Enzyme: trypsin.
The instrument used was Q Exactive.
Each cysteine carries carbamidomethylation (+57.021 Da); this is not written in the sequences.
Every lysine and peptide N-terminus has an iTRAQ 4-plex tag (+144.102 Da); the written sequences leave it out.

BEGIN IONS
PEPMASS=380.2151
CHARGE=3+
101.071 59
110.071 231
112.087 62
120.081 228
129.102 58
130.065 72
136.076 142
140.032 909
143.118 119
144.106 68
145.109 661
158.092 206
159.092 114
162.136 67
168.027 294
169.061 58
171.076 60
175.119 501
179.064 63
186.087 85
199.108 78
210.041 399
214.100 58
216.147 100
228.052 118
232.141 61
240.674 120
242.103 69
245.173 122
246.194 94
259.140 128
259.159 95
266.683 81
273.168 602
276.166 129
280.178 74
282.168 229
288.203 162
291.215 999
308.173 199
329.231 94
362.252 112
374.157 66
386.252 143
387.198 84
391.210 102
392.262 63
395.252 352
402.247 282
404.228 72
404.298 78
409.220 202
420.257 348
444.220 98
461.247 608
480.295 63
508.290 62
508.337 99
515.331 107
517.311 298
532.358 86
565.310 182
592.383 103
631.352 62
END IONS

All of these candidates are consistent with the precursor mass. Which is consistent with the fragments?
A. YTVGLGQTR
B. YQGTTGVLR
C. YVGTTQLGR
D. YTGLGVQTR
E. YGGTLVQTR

Choose A, YTVGLGQTR. Matched b and y ions stand at 9 for A, 3 for B, 4 for C, 5 for D and 4 for E.

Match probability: 0.99
What each peak is: whole tag 145.11 | y4 461.25 | y1 175.12 | y1-17 158.09 | b2 409.22 | b1 308.17 | b4 565.31 | imm Y 136.08 | y2 276.17 | y2-17 259.14 | b2-18 391.21 | y4-17 444.22 | y3-17 387.20 | a1 280.18 | y3 404.23 | a3 480.30 | b3 508.29 | y6 631.35 | imm R-17 112.09 | imm Q 101.07